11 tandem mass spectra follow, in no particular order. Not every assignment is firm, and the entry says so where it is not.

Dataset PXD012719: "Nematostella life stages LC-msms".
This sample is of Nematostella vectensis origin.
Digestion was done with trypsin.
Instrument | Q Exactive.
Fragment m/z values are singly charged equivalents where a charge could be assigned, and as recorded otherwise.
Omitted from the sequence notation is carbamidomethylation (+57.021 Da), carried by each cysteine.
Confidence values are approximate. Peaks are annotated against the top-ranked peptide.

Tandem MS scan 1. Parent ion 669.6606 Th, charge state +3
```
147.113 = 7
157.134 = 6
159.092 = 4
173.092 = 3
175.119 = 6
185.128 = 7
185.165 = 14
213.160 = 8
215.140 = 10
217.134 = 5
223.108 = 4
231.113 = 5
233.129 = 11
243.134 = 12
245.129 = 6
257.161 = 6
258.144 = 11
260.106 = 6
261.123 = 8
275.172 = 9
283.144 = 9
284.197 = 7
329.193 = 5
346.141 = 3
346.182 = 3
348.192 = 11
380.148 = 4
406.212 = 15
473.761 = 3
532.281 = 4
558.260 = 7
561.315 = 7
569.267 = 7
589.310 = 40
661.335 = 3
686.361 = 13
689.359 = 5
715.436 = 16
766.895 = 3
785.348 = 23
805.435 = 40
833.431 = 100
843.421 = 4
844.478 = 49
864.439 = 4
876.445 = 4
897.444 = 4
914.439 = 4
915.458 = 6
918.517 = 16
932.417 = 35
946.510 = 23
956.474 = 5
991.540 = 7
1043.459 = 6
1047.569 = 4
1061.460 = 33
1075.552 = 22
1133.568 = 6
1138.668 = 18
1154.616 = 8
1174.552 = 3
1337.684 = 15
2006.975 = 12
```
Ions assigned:
833.431  b7
589.310  b5
805.435  a7
932.417  y7
1061.460  y8
785.348  y6
946.510  b8
1075.552  b9
918.517  a8
406.212  y3
686.361  b6
2006.975  parent
243.134  IE internal
233.129  PY-CO internal
258.144  y2-NH3
215.140  IE-CO internal
275.172  y2
261.123  PY internal
147.113  y1
561.315  a5
1043.459  y8-H2O
257.161  y2-H2O
260.106  MQ internal
245.129  PF internal
217.134  PF-CO internal
329.193  b3
380.148  DTY internal
173.092  b2
1174.552  y9
473.761  b8^2+
Rank 1: ATRPYPFIEFDTYMQK
Est. probability: 0.99
Also possible: none
Chemical formula: C94H135N21O26S; Precursor mass error: -0.4 ppm; Share of listed intensity explained: 65%; Precursor neutral mass: 2005.960 Da; Stretches of unproven order: A1-T2, P4-Y5, D11-Y13

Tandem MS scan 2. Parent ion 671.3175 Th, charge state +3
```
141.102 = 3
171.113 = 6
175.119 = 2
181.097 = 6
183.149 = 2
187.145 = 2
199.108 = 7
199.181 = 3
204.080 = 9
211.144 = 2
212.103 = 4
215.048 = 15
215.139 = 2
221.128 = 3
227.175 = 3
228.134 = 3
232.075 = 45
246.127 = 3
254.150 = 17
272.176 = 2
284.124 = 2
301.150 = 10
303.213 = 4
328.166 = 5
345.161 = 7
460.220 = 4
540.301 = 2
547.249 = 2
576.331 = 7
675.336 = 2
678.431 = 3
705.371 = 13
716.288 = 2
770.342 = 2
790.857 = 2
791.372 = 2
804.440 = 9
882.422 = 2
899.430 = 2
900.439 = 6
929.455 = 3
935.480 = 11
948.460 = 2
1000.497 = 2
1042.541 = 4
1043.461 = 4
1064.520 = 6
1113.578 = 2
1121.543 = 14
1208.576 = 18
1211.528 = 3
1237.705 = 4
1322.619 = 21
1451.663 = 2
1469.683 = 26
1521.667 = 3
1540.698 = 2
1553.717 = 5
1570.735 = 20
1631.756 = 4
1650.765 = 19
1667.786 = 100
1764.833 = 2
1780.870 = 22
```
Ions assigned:
1667.786  y14
232.075  b2
1469.683  y12
1780.870  y15
1322.619  y11
1570.735  y13
1650.765  y14-NH3
1208.576  y10
1121.543  y9
705.371  y5
935.480  y7
804.440  y6
204.080  a2
345.161  b3
576.331  y4
199.108  PT internal
171.113  PT-CO internal
181.097  PT-H2O internal
1064.520  y8
1553.717  y13-NH3
460.220  PTFN internal
303.213  y2
547.249  PTFNS internal
183.149  LP-CO internal
882.422  y15-NH3^2+
211.144  LP internal
Rank 1: ACLPTFNSGEMVECIRK
Est. probability: 0.99
Also possible: none
Chemical formula: C84H138N24O27S3; Precursor mass error: -0.9 ppm; Share of listed intensity explained: 73%; Precursor neutral mass: 2010.931 Da; Stretches of unproven order: A1-C2, C14-I15, R16-K17

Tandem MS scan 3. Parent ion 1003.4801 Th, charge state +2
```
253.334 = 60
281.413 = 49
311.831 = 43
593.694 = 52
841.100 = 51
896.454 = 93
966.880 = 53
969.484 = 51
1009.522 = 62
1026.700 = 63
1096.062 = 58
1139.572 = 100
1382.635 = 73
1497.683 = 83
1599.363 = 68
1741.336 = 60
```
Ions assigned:
1139.572  y10
896.454  y7
1497.683  y13
1382.635  y12
Rank 1: LFTFDNEGSVCVDVYIK
Est. probability: 0.90
Also possible: none
Chemical formula: C91H136N20O29S; Precursor mass error: -2.3 ppm; Share of listed intensity explained: 34%; Precursor neutral mass: 2004.946 Da; Stretches of unproven order: L1-F4, N6-E7, G8-V10, C11-K17

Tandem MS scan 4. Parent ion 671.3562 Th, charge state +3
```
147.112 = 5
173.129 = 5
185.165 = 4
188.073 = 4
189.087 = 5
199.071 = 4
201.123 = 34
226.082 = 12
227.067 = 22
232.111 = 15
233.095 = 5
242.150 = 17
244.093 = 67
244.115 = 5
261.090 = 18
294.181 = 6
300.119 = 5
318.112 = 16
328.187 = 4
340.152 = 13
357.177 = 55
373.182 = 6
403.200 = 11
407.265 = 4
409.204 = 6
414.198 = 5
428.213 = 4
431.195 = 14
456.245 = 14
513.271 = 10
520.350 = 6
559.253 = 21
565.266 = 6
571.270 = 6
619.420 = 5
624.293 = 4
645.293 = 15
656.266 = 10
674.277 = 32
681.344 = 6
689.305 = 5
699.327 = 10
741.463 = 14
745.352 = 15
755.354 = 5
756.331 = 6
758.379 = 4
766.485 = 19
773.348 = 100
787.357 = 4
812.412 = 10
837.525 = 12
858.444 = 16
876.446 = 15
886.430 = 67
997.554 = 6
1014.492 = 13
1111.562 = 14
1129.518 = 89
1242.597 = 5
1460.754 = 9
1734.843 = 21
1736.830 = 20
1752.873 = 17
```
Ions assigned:
766.485  y6
837.525  y7
997.554  y8
520.350  y4
294.181  y2
189.087  b2
300.119  b3-H2O
619.420  y5
689.305  b7
147.112  y1
407.265  y3
Rank 1: STELSNGVINCAFVLLFK
Est. probability: 0.90
Also possible: none
Chemical formula: C91H146N22O27S; Precursor mass error: +1.0 ppm; Share of listed intensity explained: 8%; Precursor neutral mass: 2011.047 Da; Stretches of unproven order: S1-T2, E3-G7, V8-N10

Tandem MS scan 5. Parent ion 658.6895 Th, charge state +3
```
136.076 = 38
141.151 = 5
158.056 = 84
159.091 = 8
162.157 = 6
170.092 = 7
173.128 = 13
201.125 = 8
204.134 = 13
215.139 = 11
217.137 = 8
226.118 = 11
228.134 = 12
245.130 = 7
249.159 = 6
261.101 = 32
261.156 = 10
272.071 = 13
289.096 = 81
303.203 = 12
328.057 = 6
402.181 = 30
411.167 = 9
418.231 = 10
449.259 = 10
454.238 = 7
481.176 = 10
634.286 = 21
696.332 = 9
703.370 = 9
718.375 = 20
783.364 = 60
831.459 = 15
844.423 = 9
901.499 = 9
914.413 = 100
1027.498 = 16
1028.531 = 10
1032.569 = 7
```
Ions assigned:
136.076  Y immonium
634.286  b6
718.375  y6
831.459  y7
261.156  y2
844.423  b8
Rank 1: QYGGLDPLVSLLTNIENK
Est. probability: 0.90
Also possible: none
Chemical formula: C88H144N22O29; Precursor mass error: -0.1 ppm; Share of listed intensity explained: 15%; Precursor neutral mass: 1973.047 Da; Stretches of unproven order: Q1-D6, P7-L8, V9-L11, T13-E16, N17-K18

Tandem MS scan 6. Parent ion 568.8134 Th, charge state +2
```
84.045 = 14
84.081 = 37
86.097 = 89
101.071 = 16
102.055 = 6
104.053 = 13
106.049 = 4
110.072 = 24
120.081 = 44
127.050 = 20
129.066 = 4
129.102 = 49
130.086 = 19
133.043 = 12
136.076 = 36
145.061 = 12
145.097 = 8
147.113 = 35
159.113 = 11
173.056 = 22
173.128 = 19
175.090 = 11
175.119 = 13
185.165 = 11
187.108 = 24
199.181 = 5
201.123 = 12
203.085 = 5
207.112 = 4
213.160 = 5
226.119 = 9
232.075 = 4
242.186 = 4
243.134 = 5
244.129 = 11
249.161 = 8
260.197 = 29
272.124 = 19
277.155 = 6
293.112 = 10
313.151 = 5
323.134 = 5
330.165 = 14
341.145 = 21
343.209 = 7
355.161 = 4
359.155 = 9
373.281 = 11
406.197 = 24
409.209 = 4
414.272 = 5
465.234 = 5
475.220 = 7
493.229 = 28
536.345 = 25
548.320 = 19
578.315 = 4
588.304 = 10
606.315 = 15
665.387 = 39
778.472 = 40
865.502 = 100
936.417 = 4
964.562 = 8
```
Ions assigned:
865.502  y7
86.097  L/I immonium
129.102  y1-H2O
778.472  y6
665.387  y5
84.081  K-NH3 immonium
136.076  Y immonium
147.113  y1
260.197  y2
493.229  SIEY internal
536.345  y4
187.108  VS internal
406.197  IEY internal
173.056  b2
341.145  b4-H2O
272.124  b3
173.128  SI-CO internal
130.086  y1-NH3
84.045  E-H2O immonium
330.165  SIE internal
145.061  a2
201.123  SI internal
373.281  y3
244.129  a3
159.113  VS-CO internal
293.112  EY internal
359.155  b4
964.562  y8
249.161  YI-CO internal
277.155  YI internal
102.055  E immonium
243.134  IE internal
242.186  y2-H2O
Rank 1: GDVSIEYIIK
Est. probability: 0.99
Also possible: none
Chemical formula: C52H85N11O17; Precursor mass error: -0.2 ppm; Share of listed intensity explained: 72%; Precursor neutral mass: 1135.612 Da; Stretches of unproven order: G1-D2

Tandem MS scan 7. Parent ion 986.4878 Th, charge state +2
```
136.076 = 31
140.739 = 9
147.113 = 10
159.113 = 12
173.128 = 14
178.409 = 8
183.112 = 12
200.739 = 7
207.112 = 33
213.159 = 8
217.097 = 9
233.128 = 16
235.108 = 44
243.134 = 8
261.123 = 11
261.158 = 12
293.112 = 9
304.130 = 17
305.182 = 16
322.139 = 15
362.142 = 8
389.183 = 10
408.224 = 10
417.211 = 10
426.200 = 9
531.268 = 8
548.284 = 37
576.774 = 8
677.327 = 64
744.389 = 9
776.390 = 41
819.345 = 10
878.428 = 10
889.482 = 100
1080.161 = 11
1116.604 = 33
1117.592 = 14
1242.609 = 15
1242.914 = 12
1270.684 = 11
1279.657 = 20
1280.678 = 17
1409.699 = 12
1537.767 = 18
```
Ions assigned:
889.482  y8
677.327  y6
235.108  b2
776.390  y7
548.284  y5
1116.604  y10
207.112  a2
136.076  Y immonium
1279.657  y11
1537.767  y13
304.130  b3-H2O
305.182  y3
322.139  b3
417.211  b4-H2O
147.113  y1
217.097  b2-H2O
293.112  EY internal
243.134  LE internal
213.159  LV internal
Rank 1: SFSLEEYNILVEGWSAK
Est. probability: 0.99
Also possible: none
Chemical formula: C91H134N20O29; Precursor mass error: -0.8 ppm; Share of listed intensity explained: 66%; Precursor neutral mass: 1970.961 Da; Stretches of unproven order: S1-F2, N8-I9, G13-W14, S15-A16

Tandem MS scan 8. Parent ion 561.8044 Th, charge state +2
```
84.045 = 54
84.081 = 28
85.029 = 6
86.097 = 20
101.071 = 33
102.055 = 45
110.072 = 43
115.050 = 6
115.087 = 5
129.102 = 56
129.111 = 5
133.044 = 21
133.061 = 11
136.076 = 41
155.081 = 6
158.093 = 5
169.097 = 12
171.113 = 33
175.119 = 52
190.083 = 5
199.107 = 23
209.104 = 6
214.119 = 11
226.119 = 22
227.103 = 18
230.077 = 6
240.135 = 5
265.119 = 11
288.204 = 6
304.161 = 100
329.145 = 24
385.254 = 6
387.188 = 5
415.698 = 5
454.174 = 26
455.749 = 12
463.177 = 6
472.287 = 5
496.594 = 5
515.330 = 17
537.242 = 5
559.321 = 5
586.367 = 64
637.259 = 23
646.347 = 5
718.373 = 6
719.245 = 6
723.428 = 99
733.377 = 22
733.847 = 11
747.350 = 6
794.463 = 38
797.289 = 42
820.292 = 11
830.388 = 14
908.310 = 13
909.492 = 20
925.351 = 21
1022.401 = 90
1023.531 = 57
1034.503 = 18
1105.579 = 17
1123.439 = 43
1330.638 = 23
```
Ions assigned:
723.428  y6
586.367  y5
1023.531  y9
84.045  Q-NH3 immonium
175.119  y1
110.072  H immonium
794.463  y7
101.071  Q immonium
329.145  b3
909.492  y8
86.097  L/I immonium
515.330  y4
214.119  b2
288.204  y2
537.242  b5
158.093  y1-NH3
Rank 1: VNDAHAQVLR
Est. probability: 0.99
Also possible: none
Chemical formula: C47H79N17O15; Precursor mass error: +0.1 ppm; Share of listed intensity explained: 37%; Precursor neutral mass: 1121.594 Da; Stretches of unproven order: Q7-V8

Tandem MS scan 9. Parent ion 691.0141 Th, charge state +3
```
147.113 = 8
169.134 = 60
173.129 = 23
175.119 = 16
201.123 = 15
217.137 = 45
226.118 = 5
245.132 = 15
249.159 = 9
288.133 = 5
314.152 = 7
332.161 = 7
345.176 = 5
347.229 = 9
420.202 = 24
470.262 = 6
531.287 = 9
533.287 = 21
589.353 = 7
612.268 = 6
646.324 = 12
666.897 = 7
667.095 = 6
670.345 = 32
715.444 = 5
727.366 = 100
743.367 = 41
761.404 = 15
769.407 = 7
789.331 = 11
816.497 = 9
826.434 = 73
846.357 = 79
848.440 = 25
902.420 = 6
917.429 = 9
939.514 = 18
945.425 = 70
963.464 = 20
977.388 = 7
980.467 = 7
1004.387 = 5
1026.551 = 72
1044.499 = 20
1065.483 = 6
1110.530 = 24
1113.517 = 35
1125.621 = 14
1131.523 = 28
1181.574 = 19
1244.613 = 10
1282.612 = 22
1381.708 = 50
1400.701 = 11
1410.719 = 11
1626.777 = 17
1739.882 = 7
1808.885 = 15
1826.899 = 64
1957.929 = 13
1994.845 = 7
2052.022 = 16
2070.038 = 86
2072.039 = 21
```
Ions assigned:
1826.899  y17
217.137  a2
848.440  y8
1110.530  y10
1282.612  y12
963.464  y9
1181.574  y11
1626.777  y15
245.132  b2
761.404  y7
1808.885  y17-H2O
1957.929  y18
1410.719  y13
347.229  y3
147.113  y1
1739.882  y16
589.353  y5
314.152  b3-H2O
332.161  b3
345.176  TDK internal
Rank 1: LMSLTDKTAFDSGDELSIK
Est. probability: 0.99
Also possible: none
Chemical formula: C89H147N21O33S; Precursor mass error: +0.7 ppm; Share of listed intensity explained: 25%; Precursor neutral mass: 2070.020 Da; Stretches of unproven order: T5-D6, G13-D14, E15-L16, S17-I18
Probably mixed in: SRDEATGEVVSLVGHLGGMR [z=3] - y1 175.119, y4 420.202, y5 533.287, y6 670.345, y7 727.366, y8 826.434, b8 846.357, y9 939.514, b9 945.425, y10 1026.551, b10 1044.499, y11 1125.621, b11 1131.523, b12 1244.613, b14 1400.701

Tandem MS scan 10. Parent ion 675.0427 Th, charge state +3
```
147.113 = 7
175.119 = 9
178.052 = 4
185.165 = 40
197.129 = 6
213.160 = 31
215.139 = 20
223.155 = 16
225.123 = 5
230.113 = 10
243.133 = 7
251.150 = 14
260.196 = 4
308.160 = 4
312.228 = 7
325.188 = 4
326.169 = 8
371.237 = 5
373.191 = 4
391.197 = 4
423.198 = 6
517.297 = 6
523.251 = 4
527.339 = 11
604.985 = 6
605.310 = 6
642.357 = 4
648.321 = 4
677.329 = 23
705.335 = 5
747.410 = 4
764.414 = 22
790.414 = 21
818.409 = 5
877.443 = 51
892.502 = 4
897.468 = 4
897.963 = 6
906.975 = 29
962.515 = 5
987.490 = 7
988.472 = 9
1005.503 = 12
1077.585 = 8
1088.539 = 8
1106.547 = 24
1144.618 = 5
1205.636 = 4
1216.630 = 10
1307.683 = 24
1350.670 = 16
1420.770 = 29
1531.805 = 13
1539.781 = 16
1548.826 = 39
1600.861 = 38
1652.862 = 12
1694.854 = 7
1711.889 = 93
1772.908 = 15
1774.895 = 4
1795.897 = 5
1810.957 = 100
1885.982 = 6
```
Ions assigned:
1810.957  y14
1711.889  y13
185.165  a2
1548.826  y12
213.160  b2
1420.770  y11
1307.683  y10
1531.805  y12-NH3
1652.862  b13
527.339  y4
175.119  y1
1694.854  y13-NH3
312.228  b3
197.129  PV internal
897.963  y14-NH3^2+ M+1
371.237  y3
1144.618  y9
962.515  y15^2+
391.197  VYQ internal
897.468  y14-NH3^2+
Rank 1: VIVYQLYNKYPDRPVR
Est. probability: 0.99
Also possible: none
Chemical formula: C95H147N25O24; Precursor mass error: +0.6 ppm; Share of listed intensity explained: 48%; Precursor neutral mass: 2022.106 Da; Stretches of unproven order: N8-D12, P14-V15

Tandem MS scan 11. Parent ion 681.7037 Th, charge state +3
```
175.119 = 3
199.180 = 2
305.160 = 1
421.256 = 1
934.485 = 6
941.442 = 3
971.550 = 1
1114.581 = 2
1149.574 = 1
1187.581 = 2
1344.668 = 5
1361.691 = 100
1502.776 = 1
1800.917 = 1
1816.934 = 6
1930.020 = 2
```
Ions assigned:
1816.934  y17
199.180  a2
1930.020  y18
1502.776  y13
Rank 1: ILGSGIHNSEVVQGMVFKK
Est. probability: 0.60
Also possible: none
Precursor neutral mass: 2042.089 Da